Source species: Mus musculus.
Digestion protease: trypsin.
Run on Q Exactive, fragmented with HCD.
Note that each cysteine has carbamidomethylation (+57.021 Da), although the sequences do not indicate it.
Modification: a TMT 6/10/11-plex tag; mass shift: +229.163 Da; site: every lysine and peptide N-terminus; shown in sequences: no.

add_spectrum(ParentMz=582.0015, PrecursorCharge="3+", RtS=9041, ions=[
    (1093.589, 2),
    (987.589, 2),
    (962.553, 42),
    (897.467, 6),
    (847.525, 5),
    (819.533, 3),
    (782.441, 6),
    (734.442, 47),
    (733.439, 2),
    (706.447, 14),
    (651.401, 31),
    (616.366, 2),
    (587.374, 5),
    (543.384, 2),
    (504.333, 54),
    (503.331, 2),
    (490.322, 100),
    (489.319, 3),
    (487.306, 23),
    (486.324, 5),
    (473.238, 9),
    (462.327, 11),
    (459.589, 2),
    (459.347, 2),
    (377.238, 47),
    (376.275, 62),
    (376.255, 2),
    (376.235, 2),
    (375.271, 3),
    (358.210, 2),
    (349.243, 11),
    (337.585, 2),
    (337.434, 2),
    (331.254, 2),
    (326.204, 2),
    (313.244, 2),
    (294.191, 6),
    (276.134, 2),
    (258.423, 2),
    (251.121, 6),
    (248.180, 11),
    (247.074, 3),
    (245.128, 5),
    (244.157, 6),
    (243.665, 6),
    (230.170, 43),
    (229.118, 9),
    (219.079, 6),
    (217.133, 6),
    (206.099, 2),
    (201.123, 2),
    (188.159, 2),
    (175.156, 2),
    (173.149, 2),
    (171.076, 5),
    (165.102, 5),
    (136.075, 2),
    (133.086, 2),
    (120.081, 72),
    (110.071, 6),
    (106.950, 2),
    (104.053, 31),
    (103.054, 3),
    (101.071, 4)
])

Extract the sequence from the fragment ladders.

The neutral mass calculated from the precursor m/z 582.0015 and charge 3+ is 1742.983 Da.

Reading the y ions from the C-terminus, with water plus a proton (19.018) as the start:
y1 376.275: +357.257 = K(+229.16)
y2 504.333: +128.058 = Q
y3 651.401: +147.068 = F
y4 782.441: +131.040 = M
y5 897.467: +115.026 = D
Difference between MH+ and the last y ion: 846.52 = an unassigned stretch

b series | from N-terminus | start H+ (1.007):
b1 377.238: +376.231 = F with the terminal +229.16
b2 490.322: +113.084 = L/I
b3 587.374: +97.052 = P
b4 734.442: +147.068 = F
b5 847.525: +113.083 = L/I
b6 962.553: +115.028 = D
b7 1093.589: +131.036 = M
Subtract the last b ion from the whole peptide (MH+, less water): 632.39 = an unassigned stretch

The matched peptide reads FLPFLDMFQK and has a calculated mass of 1742.984 Da. The mass differences alone cannot distinguish L from I.

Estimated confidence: 99%
Ion assignments: 101.071 is Q immonium | 104.053 is M immonium | 120.081 is F immonium | 201.123 is int(LD-CO) | 217.133 is int(PF-CO) | 219.079 is int(DM-CO) | 229.118 is int(LD) | 230.170 is tag ion | 244.157 is y(2)-NH3++ | 245.128 is int(PF) | 247.074 is int(DM) | 276.134 is int(FQ) | 326.204 is y(3)++ | 349.243 is a(1) | 358.210 is int(LPF) | 376.275 is y(1) | 377.238 is b(1) | 462.327 is a(2) | 473.238 is int(PFLD) | 486.324 is y(2)-H2O | 487.306 is y(2)-NH3 | 490.322 is b(2) | 504.333 is y(2) | 587.374 is b(3) | 651.401 is y(3) | 706.447 is a(4) | 734.442 is b(4) | 782.441 is y(4) | 819.533 is a(5) | 847.525 is b(5) | 897.467 is y(5) | 962.553 is b(6) | 1093.589 is b(7)